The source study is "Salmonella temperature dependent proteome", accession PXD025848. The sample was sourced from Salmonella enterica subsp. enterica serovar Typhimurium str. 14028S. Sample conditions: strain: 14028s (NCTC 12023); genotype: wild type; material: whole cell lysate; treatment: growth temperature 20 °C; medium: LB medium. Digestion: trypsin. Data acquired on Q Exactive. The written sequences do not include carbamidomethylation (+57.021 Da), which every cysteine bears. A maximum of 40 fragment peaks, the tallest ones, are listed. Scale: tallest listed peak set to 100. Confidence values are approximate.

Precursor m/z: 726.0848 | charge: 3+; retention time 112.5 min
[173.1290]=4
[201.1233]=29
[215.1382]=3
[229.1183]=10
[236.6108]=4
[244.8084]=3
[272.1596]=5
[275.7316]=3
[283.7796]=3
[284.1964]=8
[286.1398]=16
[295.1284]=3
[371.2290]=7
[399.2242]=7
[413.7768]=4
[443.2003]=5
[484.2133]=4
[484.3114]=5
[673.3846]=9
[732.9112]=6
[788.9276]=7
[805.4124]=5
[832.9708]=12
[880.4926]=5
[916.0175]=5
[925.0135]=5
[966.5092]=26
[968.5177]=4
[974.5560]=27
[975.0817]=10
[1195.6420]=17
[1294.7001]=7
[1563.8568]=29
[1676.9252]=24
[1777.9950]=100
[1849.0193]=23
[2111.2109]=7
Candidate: DLGILTVAVVTKPFNFEGKK (confidence 0.90)
Modified residues: none | Formula: C102H166N24O28 | Monoisotopic mass: 2175.2303 Da | Bond coverage: 8 of 19 | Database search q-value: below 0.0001 | Order not shown by the fragments: D1-L2, T6-V7, A8-V9, T11-K12, P13-K20
Fragment assignments:
966.51: y8+
1195.64: y10+
1294.70: y11+
732.91: y13++
832.97: y15++
1778.00: y16+
974.56: y18++
229.12: b2+
286.14: b3+
399.22: b4+
880.49: y16-H2O++
201.12: a2+
371.23: a4+
215.14: internal-LT
272.16: internal-TVA
284.20: internal-LGI